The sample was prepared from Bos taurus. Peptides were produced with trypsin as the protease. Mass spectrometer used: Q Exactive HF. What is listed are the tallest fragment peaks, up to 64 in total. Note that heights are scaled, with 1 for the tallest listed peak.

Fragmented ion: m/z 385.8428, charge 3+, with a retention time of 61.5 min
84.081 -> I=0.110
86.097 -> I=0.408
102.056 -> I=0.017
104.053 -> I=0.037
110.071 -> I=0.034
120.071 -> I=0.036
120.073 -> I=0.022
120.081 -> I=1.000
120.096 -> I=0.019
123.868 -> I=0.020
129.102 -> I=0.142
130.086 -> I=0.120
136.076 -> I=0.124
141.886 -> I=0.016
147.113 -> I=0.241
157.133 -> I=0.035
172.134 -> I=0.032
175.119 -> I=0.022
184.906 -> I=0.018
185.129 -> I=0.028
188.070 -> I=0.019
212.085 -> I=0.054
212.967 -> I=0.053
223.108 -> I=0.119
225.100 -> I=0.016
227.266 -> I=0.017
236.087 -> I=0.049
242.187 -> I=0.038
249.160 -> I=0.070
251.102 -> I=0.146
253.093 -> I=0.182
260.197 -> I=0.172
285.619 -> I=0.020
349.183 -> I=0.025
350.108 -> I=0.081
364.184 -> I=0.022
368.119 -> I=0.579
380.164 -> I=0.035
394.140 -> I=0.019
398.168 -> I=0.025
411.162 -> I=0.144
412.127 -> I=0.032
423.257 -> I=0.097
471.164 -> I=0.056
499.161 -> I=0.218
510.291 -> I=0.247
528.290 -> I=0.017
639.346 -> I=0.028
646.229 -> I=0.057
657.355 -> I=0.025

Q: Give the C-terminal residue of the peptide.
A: Lysine, K.

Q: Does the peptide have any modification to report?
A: Negative.

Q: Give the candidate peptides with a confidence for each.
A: DHDMFSYIK
Est. probability: 0.99
Competing matches: none close

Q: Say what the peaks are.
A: 84.081 (K-NH3 immonium) | 86.097 (L/I immonium) | 104.053 (M immonium) | 110.071 (H immonium) | 120.081 (F immonium) | 129.102 (y1-H2O) | 130.086 (y1-NH3) | 136.076 (Y immonium) | 147.113 (y1) | 223.108 (SY-CO internal) | 225.100 (a2) | 242.187 (y2-H2O) | 251.102 (SY internal) | 253.093 (b2) | 260.197 (y2) | 350.108 (b3-H2O) | 364.184 (SYI internal) | 368.119 (b3) | 380.164 (precursor-NH3+++) | 394.140 (DMF internal) | 398.168 (FSY internal) | 423.257 (y3) | 471.164 (a4) | 499.161 (b4) | 510.291 (y4) | 639.346 (y5-H2O) | 646.229 (b5) | 657.355 (y5)

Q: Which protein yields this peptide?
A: NADH dehydrogenase [ubiquinone] 1 subunit C2 (NDUFC2, Q02827), residues 87 to 95.

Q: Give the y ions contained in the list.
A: y1, y2, y3, y4 and y5.

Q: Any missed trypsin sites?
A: None present.